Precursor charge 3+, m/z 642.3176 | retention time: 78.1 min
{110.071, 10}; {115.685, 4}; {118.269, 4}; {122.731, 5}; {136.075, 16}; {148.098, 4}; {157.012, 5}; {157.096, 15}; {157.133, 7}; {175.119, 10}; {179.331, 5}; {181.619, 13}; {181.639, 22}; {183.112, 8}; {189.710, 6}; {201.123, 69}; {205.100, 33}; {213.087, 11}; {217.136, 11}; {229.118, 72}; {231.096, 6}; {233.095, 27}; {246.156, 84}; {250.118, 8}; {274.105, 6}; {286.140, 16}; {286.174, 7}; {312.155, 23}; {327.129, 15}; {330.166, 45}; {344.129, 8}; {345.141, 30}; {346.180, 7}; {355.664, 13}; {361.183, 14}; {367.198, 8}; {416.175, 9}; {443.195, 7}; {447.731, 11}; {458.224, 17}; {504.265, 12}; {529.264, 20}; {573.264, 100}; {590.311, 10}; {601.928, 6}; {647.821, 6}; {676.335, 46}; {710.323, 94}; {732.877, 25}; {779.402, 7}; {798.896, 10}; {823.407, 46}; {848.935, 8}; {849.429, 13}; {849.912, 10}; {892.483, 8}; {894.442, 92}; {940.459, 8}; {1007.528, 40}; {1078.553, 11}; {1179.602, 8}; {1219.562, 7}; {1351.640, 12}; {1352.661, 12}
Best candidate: VETMLGDTAIAIHPDDAR, probability 0.99
PTMs: none | Elemental formula: C81H133N23O29S | Mass error: -2.6 ppm | Bonds covered: 15 of 17 | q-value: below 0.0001
Annotated peaks: {"110.071": "immonium H", "175.119": "y(1)", "201.123": "a(2)", "205.100": "internal-TM-CO", "213.087": "internal-PD", "229.118": "b(2)", "231.096": "internal-ET", "233.095": "internal-TM", "246.156": "y(2)", "274.105": "internal-GDT", "286.140": "internal-LGD", "286.174": "internal-TAI", "312.155": "b(3)-H2O", "330.166": "b(3)", "345.141": "internal-GDTA", "346.180": "internal-TML", "355.664": "y(6)++", "361.183": "y(3)", "443.195": "b(4)-H2O", "447.731": "y(8)++", "504.265": "y(9)++", "573.264": "y(5)", "590.311": "y(11)++", "647.821": "y(12)++", "676.335": "y(13)++", "710.323": "y(6)", "732.877": "y(14)++", "823.407": "y(7)", "894.442": "y(8)", "1007.528": "y(9)", "1078.553": "y(10)", "1179.602": "y(11)"}

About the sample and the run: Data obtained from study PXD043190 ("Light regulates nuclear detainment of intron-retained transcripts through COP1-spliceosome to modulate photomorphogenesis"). Sample species: Arabidopsis thaliana. Digested with trypsin. Fragmentation: HCD; instrument: Orbitrap Fusion.